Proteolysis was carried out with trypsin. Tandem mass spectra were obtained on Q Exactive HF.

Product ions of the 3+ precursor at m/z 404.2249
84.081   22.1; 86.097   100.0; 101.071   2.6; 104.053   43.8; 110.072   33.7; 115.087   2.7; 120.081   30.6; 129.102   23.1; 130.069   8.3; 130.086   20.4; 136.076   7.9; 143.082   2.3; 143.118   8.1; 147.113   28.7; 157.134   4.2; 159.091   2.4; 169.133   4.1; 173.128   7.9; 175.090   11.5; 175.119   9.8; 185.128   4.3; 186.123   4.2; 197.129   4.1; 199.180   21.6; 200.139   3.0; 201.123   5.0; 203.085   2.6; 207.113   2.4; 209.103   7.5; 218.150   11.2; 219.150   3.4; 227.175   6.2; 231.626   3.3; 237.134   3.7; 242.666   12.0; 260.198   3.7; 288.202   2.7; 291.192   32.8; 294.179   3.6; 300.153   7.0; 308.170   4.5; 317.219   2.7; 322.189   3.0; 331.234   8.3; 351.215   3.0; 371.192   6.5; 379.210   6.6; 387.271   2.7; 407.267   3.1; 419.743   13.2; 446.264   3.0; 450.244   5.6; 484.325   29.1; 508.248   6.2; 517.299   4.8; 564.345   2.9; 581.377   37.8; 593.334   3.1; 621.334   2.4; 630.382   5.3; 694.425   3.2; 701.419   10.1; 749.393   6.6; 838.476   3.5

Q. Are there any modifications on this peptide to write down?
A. None.

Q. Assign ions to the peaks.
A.
- y1, 147.113
- y2, 218.150
- y3, 331.234
- y4, 446.264
- y5, 517.299
- y6, 630.382
- y7, 701.419
- y7^2+, 351.215
- y8, 838.476
- y8^2+, 419.743
- b2, 203.085
- y1-H2O, 129.102
- y1-NH3, 130.086
- y2-H2O, 200.139
- y2-NH3, 201.123
- a2, 175.090
- internal AA-CO, 115.087
- internal AA, 143.082
- internal AI-CO, 157.134
- internal AI, 185.128
- internal HA, 209.103
- internal VH, 237.134
- internal IAD, 300.153
- internal AVH, 308.170
- internal HAI, 322.189
- internal AIAD, 371.192
- internal AAVH, 379.210
- immonium K-NH3, 84.081
- immonium L/I, 86.097
- immonium M, 104.053
- immonium H, 110.072

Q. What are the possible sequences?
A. MAAVHAIADLAK
Confidence: 0.99
Lower-ranked matches: none

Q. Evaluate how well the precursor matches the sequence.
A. Calculated m/z 404.2253 implies an error of -0.9 ppm.

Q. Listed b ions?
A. b2.